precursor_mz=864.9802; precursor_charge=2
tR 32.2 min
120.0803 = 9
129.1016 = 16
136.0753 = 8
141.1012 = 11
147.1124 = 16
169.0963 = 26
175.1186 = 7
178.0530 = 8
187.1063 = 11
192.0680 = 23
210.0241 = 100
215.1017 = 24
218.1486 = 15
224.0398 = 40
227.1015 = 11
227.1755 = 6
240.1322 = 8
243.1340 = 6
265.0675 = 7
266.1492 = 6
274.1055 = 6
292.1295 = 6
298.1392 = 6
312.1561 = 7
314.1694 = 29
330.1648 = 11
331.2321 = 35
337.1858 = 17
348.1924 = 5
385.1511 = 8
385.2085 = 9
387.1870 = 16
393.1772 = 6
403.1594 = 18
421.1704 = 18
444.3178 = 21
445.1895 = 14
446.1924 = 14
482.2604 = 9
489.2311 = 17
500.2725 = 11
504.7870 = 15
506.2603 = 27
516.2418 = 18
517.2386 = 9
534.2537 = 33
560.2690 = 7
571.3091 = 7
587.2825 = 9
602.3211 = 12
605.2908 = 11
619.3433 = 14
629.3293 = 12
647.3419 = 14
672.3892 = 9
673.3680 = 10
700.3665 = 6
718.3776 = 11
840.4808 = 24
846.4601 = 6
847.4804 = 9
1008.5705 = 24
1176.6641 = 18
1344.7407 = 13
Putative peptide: DVVAPAPAPAPAPVVETK
Chance of being right: 99%
Close rivals: nothing close
Modified residues: none
Matched intensity: 28%
Backbone bonds with an ion: 9 of 17
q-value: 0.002
Residues the ladder does not order: D1-V2, P7-A8, P9-A10, P11-A12, P13-T17
Peak annotations: 147.11 y1, 672.39 y6, 840.48 y8, 1008.57 y10, 504.79 y10++, 1176.66 y12, 1344.74 y14, 215.10 b2, 314.17 b3, 385.21 b4, 482.26 b5, 129.10 y1-H2O, 187.11 a2, 240.13 internal APA, 266.15 internal PAP, 312.16 internal VET-H2O, 330.16 internal VET, 337.19 internal APAP

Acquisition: Digestion enzyme: trypsin. Spectra from Q Exactive HF.